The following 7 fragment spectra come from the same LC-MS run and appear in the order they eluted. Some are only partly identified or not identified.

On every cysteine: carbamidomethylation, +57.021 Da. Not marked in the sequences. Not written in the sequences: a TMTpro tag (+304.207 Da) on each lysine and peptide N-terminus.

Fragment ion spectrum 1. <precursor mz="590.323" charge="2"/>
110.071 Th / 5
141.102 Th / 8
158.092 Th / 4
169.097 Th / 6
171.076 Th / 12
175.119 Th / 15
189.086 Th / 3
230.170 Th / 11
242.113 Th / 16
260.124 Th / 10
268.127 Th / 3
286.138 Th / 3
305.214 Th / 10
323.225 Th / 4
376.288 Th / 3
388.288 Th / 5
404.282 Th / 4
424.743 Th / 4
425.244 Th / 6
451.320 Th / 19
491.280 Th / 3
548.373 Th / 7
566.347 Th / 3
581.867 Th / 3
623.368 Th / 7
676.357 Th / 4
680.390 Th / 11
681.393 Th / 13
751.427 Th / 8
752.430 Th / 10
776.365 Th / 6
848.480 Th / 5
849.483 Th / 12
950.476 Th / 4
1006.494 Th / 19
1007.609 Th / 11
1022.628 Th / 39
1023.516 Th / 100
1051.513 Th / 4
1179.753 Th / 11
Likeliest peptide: VGSGTNNAR (confidence 50%) or anything else (confidence 50%)
Peak assignments: 158.09 y1-NH3, 175.12 y1, 305.21 cleaved tag, 376.29 a1, 404.28 b1, 776.37 y8

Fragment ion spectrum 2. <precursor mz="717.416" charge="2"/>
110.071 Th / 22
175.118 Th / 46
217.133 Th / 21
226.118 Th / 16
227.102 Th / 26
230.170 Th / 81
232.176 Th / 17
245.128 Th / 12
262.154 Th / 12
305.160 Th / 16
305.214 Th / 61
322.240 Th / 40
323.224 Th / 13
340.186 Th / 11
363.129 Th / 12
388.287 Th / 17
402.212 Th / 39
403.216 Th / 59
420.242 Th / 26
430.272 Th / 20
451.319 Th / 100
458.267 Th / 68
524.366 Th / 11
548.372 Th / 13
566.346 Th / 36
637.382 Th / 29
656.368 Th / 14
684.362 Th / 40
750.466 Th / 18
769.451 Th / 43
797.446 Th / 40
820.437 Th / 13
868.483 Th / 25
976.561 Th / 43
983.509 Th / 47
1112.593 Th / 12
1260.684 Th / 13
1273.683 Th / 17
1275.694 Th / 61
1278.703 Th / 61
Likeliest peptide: H[Oxidation]PELADK (confidence 90%)
Share of listed intensity explained: 49%
Residues whose order the peaks leave open: P2-E3
Peak assignments: 110.07 imm(H), 305.21 cleaved tag, 340.19 int PEL, 430.27 a1, 451.32 y1, 458.27 b1, 566.35 y2, 637.38 y3, 656.37 a3, 684.36 b3, 750.47 y4, 769.45 a4, 797.45 b4, 868.48 b5, 976.56 y6, 983.51 b6

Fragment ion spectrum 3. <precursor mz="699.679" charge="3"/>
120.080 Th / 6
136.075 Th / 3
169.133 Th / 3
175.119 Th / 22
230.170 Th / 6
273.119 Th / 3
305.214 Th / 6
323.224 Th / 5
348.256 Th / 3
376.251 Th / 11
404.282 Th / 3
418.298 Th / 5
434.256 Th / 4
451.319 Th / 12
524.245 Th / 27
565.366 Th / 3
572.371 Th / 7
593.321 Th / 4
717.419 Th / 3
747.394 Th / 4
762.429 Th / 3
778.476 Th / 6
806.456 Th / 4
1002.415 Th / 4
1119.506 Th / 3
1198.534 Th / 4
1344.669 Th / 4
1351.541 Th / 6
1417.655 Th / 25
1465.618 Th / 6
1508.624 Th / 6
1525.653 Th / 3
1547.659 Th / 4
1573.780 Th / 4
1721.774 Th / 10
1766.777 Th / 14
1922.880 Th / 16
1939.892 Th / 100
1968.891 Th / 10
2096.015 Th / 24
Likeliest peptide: APVPTGEVYFADSFDR + a sodium ion in place of a proton (+21.982 Da) (site open) (confidence 40%) or anything else (confidence 60%)
Peak assignments: 120.08 imm(F), 136.08 imm(Y), 175.12 y1, 273.12 y2-NH3, 305.21 cleaved tag, 348.26 a1, 376.25 b1, 524.25 y4, 572.37 b3, 1119.51 y9, 1508.62 y13-NH3, 1525.65 y13, 1573.78 b12, 1721.77 y15

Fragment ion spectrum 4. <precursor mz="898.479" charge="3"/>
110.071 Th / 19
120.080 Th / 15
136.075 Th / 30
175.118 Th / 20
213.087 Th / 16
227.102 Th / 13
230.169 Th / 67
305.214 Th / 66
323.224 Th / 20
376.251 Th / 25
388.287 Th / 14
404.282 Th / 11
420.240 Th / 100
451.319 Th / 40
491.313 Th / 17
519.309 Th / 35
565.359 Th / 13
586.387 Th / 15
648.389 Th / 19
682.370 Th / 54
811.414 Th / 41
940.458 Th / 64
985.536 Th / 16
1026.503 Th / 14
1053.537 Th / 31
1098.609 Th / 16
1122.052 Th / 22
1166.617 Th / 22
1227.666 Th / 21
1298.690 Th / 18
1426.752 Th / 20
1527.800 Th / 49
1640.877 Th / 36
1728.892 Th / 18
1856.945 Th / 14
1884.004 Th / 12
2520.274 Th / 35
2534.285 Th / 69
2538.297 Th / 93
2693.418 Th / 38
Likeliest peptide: unassigned

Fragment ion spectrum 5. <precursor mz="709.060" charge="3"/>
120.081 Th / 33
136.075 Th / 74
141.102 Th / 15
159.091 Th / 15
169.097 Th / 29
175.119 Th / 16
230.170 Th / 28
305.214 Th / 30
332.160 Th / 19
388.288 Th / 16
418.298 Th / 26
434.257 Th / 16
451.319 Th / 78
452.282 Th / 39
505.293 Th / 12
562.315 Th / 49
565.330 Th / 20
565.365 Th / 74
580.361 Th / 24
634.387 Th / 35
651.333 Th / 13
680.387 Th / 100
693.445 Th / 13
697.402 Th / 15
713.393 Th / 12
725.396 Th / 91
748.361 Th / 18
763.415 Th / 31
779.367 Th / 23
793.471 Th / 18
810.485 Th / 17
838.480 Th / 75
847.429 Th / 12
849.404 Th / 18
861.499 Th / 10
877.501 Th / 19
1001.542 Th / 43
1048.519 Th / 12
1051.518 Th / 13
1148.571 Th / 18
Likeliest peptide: FICIYPAYLNN[Deamidated]K (confidence 70%) or FICIYPAYLN[Deamidated]NK (confidence 25%)
The peaks do not settle the modification site.
Species: Mus musculus
Peak assignments (best match): 120.08 imm(F), 136.08 imm(Y), 141.10 int PA-CO, 169.10 int PA, 305.21 cleaved tag, 332.16 int YPA, 451.32 y1, 452.28 b1, 565.37 b2, 680.39 y3, 697.40 a3, 725.40 b3, 793.47 y4, 810.49 a4, 838.48 b4, 1001.54 b5

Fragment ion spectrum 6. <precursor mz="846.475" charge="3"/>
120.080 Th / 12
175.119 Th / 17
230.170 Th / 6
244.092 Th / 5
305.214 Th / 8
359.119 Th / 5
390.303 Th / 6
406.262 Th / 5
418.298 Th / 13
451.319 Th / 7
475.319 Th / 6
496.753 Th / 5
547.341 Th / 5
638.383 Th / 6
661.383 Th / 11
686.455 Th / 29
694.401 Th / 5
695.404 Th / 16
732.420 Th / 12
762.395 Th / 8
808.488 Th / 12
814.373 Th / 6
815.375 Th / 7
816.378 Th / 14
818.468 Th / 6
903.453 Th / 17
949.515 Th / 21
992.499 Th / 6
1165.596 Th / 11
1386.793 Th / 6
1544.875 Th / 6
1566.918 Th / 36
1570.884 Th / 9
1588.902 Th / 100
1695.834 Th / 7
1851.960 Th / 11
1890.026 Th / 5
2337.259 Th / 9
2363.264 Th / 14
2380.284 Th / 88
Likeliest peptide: no reliable match

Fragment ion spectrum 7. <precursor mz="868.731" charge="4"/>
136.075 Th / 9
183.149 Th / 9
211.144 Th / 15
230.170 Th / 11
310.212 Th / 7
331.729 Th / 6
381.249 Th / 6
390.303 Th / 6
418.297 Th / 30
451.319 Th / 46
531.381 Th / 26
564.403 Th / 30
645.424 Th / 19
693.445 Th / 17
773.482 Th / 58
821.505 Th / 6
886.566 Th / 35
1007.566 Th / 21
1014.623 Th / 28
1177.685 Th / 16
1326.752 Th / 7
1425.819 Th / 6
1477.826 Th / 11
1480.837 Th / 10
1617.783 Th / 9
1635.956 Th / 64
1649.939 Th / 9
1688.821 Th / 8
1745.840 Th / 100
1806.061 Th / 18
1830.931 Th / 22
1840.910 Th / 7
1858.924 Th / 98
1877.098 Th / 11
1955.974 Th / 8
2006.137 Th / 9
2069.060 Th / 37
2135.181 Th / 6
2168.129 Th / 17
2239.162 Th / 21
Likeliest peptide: LLNQLQYCEEAGIPLVAIIGEQELK plus a sodium ion in place of a proton (+21.982 Da), site not determined (confidence 90%)
Species: Mus musculus
Peak assignments: 136.08 imm(Y), 183.15 int IP-CO, 211.14 int IP, 310.21 int PLV, 381.25 int GIPL, 390.30 a1, 418.30 b1, 451.32 y1, 531.38 b2, 564.40 y2, 645.42 b3, 693.45 y3, 773.48 b4, 821.51 y4, 886.57 b5, 1007.57 y6, 1014.62 b6, 1177.69 b7, 1617.78 b10, 1688.82 b11, 1745.84 b12, 1830.93 a13, 1840.91 b13-H2O, 1858.92 b13, 1955.97 b14, 2006.14 y16, 2069.06 b15, 2135.18 y17, 2168.13 b16, 2239.16 b17

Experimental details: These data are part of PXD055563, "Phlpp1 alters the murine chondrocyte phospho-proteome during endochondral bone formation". The biological source of the sample is Mus musculus. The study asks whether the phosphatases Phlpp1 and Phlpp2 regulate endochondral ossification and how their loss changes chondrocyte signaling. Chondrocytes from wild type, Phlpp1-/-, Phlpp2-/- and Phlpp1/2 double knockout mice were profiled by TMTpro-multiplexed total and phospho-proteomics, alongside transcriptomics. Enzyme used for proteolysis: trypsin. MS instrument: Orbitrap Fusion Lumos.